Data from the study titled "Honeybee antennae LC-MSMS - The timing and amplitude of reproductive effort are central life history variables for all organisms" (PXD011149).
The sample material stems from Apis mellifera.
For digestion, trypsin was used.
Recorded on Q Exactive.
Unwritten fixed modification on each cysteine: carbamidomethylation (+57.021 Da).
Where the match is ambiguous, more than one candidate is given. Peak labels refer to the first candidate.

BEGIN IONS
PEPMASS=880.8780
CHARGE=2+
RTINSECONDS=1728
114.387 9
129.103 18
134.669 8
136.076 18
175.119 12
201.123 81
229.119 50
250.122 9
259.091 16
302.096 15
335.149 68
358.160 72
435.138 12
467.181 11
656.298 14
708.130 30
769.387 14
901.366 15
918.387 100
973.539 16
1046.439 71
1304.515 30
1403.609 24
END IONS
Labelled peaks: 175.12 y1 +R; 335.15 y2 +C; 918.39 y7; 1046.44 y9 +GA; 1304.52 y11 +EE; 1403.61 y12 +V; 229.12 b2 +DI; 358.16 b3 +E; 656.30 b12^2; 901.37 y7-17; 201.12 a2; 259.09 int(EE)
Call: DIEVEEGAPSHFDCR
How sure: 99%
Other contenders: none
Chemical formula: C73H109N21O28S
Calculated monoisotopic mass: 1759.7472 Da
Precursor error: -3.2 ppm
Intensity explained: 78%
Bonds covered: 8 of 14
From protein: Titin (LOC551259, A0A7M7ML53)
Precursor neutral mass: 1759.741 Da
Residues the ladder does not order: D1-I2, G7-A8, P9-F12